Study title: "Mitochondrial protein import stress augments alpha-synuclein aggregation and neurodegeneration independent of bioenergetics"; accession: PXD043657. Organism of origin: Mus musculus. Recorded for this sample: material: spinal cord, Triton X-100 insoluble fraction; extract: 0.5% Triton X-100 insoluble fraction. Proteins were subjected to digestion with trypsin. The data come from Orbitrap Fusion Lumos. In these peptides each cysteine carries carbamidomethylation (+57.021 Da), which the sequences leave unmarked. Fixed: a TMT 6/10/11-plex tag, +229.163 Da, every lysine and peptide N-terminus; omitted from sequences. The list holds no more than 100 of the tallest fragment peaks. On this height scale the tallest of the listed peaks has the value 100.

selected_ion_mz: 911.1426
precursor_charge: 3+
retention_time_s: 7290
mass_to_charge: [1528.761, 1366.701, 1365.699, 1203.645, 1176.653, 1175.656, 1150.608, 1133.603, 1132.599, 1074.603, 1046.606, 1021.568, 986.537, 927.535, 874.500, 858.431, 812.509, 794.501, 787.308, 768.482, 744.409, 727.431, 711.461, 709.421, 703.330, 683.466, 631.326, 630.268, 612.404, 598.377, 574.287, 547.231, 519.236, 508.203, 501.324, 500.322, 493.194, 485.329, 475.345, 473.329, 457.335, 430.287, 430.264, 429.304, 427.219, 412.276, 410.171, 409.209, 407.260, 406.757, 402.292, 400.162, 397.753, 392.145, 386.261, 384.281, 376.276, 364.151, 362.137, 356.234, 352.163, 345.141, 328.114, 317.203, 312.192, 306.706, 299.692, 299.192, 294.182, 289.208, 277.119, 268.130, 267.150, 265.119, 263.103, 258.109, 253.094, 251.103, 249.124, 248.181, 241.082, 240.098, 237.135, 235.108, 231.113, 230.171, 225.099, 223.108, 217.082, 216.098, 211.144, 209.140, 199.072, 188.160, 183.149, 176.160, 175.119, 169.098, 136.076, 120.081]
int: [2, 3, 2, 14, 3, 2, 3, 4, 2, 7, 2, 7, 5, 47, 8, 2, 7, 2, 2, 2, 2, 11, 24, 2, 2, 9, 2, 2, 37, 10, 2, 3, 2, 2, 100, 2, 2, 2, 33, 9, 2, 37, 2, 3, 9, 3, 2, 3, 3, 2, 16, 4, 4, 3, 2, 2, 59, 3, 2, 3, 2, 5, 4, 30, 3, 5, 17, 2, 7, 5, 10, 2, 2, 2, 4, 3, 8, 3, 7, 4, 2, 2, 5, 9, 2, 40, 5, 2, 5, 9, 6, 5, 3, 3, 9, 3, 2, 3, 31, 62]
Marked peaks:
imm F 120.081
imm Y 136.076
AP internal 169.098
PI-CO internal 183.149
TD-H2O internal 199.072
HV-CO internal 209.140
PI internal 211.144
SQ internal 216.098
TD internal 217.082
YS-CO internal 223.108
DH-CO internal 225.099
intact tag 230.171
DF-CO internal 235.108
HV internal 237.135
QE-H2O internal 240.098
FE-CO internal 249.124
YS internal 251.103
DH internal 253.094
QE internal 258.109
DF internal 263.103
FE internal 277.119
a(1) 289.208
PIT-H2O internal 294.182
y(3)++ 306.706
PIT internal 312.192
b(1) 317.203
SQE internal 345.141
DHV internal 352.163
TDF internal 364.151
y(1) 376.276
DFE internal 392.145
FDH internal 400.162
a(2) 402.292
FFD internal 410.171
b(2)-H2O 412.276
PITD internal 427.219
b(2) 430.287
y(2)-H2O 457.335
a(3) 473.329
y(2) 475.345
TDFE internal 493.194
b(3) 501.324
EYSQ internal 508.203
FFDH internal 547.231
PITDF internal 574.287
b(4) 598.377
y(3) 612.404
y(8)-NH3++ 631.326
a(5) 683.466
PITDFE internal 703.330
y(4)-H2O 709.421
b(5) 711.461
y(4) 727.431
b(6)-H2O 794.501
b(6) 812.509
y(5) 874.500
b(7) 927.535
y(6) 1021.568
a(8) 1046.606
b(8) 1074.603
y(7)-H2O 1132.599
y(7) 1150.608
a(9) 1175.656
a(9) isotope 1176.653
b(9) 1203.645
y(9) 1365.699
b(10) 1366.701
y(10) 1528.761
Proposed peptide: SIAPITDFEYSQEFFDHVK
Est. probability: 99%
PTMs: only the fixed ones; Elemental formula: C122[13C]8H189N25[15N]2O37; Share of listed intensity explained: 89%; Bonds covered: 17 of 18; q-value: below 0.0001; From protein: Guanine nucleotide-binding protein G(olf) subunit alpha (Gnal, Q8CGK7); Position in protein: 120-138
Probable co-eluting peptide: IGQESLEFILVQADTPSSPSIDR, 3+, precursor 911.15. Ions: y(1) 175.119, b(5) 744.409, y(8) 858.431, b(7) 986.537, b(8) 1133.603